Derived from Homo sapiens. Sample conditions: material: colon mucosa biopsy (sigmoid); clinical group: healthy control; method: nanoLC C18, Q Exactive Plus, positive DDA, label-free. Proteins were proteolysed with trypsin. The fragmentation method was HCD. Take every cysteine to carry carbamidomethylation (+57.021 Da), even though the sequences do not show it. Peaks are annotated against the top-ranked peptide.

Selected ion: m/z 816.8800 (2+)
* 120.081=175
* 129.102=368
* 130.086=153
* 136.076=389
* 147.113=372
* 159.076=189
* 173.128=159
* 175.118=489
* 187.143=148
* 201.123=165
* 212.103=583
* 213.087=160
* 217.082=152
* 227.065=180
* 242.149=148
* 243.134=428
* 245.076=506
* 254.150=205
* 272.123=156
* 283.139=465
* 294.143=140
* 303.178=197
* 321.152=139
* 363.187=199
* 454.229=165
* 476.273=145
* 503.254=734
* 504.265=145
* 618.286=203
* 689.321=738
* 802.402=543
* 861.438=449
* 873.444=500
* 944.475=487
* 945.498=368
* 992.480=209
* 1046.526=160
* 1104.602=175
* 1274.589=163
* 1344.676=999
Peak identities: y(1) (175.118) | int(Q[Deamidated]AA) (272.123) | y(2) (303.178) | y(4) (503.254) | y(5) (618.286) | y(6) (689.321) | y(7) (802.402) | y(8) (873.444) | y(9) (944.475) | y(13) (1344.676)
Match: QCASLQ[Deamidated]AAIADAEQR
Reliability: 0.85
Could also be: Q[Deamidated]CASLQAAIADAEQR (0.05)
Calculated mass: 1631.7573 Da; Precursor mass error: -7.3 ppm; Explained intensity: 41%; Source protein: Keratin, type II cytoskeletal 6C (KRT6C, P48668); Organism: Homo sapiens; Neutral mass: 1631.745 Da